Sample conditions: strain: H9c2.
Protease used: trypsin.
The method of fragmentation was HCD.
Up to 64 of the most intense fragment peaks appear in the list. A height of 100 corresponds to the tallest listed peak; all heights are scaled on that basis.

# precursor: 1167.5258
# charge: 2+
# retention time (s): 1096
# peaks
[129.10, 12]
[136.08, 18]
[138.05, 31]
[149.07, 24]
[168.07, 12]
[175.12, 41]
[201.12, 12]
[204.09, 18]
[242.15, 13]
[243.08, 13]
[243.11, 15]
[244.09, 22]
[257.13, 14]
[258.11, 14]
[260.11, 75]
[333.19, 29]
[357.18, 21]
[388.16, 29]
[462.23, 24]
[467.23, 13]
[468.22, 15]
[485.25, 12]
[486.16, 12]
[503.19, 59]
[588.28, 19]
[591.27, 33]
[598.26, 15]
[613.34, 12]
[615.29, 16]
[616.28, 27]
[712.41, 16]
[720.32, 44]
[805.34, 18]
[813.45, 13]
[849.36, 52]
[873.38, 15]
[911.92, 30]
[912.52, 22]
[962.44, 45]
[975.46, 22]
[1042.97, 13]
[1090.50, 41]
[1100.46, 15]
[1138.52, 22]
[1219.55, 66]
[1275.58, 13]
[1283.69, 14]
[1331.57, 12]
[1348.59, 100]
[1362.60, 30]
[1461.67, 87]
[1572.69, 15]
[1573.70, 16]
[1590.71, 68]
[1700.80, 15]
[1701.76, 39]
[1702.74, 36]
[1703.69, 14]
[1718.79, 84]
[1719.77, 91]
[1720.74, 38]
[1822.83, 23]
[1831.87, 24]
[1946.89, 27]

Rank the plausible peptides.
MQQN(deam)IQELEEQLEEEESAR
Confidence: 98%

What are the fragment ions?
175.12 (y1), 242.15 (int(IQ)), 243.08 (b2-NH3), 244.09 (int(QN(deam))), 257.13 (int(QQ)), 258.11 (int(QE)), 260.11 (b2), 333.19 (y3), 357.18 (int(QN(deam)I)), 388.16 (b3), 462.23 (y4), 503.19 (b4), 588.28 (a5), 591.27 (y5), 598.26 (b5-H2O), 616.28 (b5), 720.32 (y6), 849.36 (y7), 873.38 (b7), 962.44 (y8), 1090.50 (y9), 1219.55 (y10), 1331.57 (y11-NH3), 1348.59 (y11), 1461.67 (y12), 1572.69 (y13-H2O), 1573.70 (y13-NH3), 1590.71 (y13), 1701.76 (y14-NH3), 1718.79 (y14), 1831.87 (y15), 1946.89 (y16)

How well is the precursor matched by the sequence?
The expected m/z is 1167.5237, making the error +1.8 ppm.

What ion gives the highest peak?
m/z 1348.59 is due to y11, that is, the last 11 residues (EEQLEEEESAR), charge 1+.